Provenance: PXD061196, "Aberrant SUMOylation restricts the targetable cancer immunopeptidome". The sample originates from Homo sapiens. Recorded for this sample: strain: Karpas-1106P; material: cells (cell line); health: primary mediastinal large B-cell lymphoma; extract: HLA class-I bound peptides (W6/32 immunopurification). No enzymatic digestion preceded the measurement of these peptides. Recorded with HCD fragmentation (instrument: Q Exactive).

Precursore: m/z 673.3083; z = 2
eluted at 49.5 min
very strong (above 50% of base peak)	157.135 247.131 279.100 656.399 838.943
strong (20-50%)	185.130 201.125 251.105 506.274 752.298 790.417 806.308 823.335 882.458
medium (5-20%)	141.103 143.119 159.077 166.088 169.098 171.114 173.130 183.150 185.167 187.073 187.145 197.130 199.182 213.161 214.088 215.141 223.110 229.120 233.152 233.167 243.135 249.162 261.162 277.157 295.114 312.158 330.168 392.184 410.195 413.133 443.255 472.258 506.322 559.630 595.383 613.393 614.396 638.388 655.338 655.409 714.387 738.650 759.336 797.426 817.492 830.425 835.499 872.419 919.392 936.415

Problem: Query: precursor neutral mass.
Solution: Result 1344.602 Da; calc: (m/z − 1.00728) × 2.

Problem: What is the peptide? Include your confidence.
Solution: FM(ox)VDNEAIYDI
Certainty: 99%
Lower-ranked matches: none

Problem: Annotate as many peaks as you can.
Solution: 247.131 -> y(2) +DI, 410.195 -> y(3) +Y, 295.114 -> b(2) +FM(ox), 752.298 -> b(6), 823.335 -> b(7) +A, 936.415 -> b(8) +I, 229.120 -> y(2)-18, 392.184 -> y(3)-18, 759.336 -> b(7)-64, 806.308 -> b(7)-17, 872.419 -> b(8)-64, 919.392 -> b(8)-17

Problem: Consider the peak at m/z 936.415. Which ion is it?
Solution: That peak, m/z 936.415, is b(8): the first 8 residues (FMVDNEAI), charge 1+.

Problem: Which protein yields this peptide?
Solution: Tubulin alpha-1A chain (TUBA1A, Q71U36), residues 202 to 212; number of other genes with the same peptide: 6.

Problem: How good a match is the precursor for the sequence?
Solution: The mass error is +8.4 ppm, as the calculated m/z is 673.3027.

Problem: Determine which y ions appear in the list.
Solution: y2 and y3.